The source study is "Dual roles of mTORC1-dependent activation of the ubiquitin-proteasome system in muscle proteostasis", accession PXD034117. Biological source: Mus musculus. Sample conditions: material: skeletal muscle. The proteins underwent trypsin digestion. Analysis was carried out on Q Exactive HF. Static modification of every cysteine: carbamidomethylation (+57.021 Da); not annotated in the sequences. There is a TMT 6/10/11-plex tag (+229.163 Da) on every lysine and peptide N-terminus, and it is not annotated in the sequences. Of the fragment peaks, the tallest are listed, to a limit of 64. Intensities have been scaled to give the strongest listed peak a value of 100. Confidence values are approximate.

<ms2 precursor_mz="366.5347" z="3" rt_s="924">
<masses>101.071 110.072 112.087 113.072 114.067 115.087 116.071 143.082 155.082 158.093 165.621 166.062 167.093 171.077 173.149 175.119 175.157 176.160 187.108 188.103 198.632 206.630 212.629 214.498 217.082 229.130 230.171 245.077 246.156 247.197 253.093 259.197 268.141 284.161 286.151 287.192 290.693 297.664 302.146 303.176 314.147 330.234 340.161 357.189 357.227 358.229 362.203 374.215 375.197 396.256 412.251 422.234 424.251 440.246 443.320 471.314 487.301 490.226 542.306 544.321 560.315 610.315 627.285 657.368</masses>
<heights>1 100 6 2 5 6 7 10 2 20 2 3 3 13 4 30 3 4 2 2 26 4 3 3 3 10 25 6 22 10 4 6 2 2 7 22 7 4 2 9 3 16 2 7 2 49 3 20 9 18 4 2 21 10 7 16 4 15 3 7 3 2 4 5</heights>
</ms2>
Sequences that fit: {"QLHDEAR": "99%"}
Modified residues: only the fixed ones
Calculated mass: 1096.5828 Da
Precursor error: -0.5 ppm
Protein match: Vinculin (Vcl, Q64727)
Location: 904-910
Observed mass: 1096.582 Da
Interpreted peaks:
immonium Q	101.071
immonium H	110.072
immonium R-NH3	112.087
y1-NH3	158.093
y1	175.119
y3 2+	188.103
int. DE-CO	217.082
y2-NH3	229.130
cleaved tag	230.171
int. DE	245.077
y2	246.156
int. HD	253.093
y5 2+	314.147
a1	330.234
y3-H2O	357.189
b1	358.229
b4 2+	362.203
y3	375.197
a2	443.320
b2	471.314
y4	490.226
y5	627.285